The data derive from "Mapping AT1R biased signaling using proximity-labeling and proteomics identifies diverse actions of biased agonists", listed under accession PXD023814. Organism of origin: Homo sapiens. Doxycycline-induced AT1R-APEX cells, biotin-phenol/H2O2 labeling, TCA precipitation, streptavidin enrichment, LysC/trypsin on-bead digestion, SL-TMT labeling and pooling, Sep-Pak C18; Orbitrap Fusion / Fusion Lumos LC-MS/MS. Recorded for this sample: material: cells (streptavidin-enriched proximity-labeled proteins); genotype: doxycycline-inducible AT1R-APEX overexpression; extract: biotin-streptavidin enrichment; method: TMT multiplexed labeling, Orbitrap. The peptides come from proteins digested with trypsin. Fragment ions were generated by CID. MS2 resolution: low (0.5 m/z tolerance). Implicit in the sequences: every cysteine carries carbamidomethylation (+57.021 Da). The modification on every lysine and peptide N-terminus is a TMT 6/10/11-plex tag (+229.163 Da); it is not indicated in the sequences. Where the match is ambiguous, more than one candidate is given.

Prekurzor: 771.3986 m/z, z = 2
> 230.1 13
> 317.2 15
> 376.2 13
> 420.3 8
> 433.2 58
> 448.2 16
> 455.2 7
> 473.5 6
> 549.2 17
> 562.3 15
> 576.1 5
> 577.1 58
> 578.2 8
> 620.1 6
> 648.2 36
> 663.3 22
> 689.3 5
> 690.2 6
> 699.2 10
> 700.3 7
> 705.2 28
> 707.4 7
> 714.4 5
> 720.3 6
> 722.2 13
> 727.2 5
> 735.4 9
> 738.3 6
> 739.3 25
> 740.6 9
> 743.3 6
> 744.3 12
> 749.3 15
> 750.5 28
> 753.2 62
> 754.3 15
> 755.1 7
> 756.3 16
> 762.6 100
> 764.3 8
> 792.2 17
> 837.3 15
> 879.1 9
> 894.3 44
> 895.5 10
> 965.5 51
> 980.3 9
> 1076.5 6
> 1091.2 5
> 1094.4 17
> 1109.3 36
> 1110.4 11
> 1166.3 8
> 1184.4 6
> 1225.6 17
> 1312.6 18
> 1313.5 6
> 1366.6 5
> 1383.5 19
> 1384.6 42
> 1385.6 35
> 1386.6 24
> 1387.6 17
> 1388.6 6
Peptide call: SMEAGSSTEGK [0.99]
Precursor error: +1.2 ppm
Intensity explained: 59%
Measured neutral mass: 1540.783 Da
Fragment matches: 376.2 (y1 +K), 433.2 (y2 +G), 562.3 (y3 +E), 663.3 (y4 +T), 750.5 (y5 +S), 837.3 (y6 +S), 894.3 (y7 +G), 965.5 (y8 +A), 1094.4 (y9 +E), 1225.6 (y10 +M), 317.2 (b1 +S), 448.2 (b2 +M), 577.1 (b3 +E), 648.2 (b4 +A), 705.2 (b5 +G), 792.2 (b6 +S), 980.3 (b8 +ST), 1109.3 (b9 +E), 1166.3 (b10 +G), 1076.5 (y9-H2O), 1091.2 (b9-H2O), 420.3 (a2), 549.2 (a3), 620.1 (a4), 764.3 (a6), 762.6 (prec-H2O++), 578.2 (b3 isotope), 895.5 (y7 isotope), 1110.4 (b9 isotope)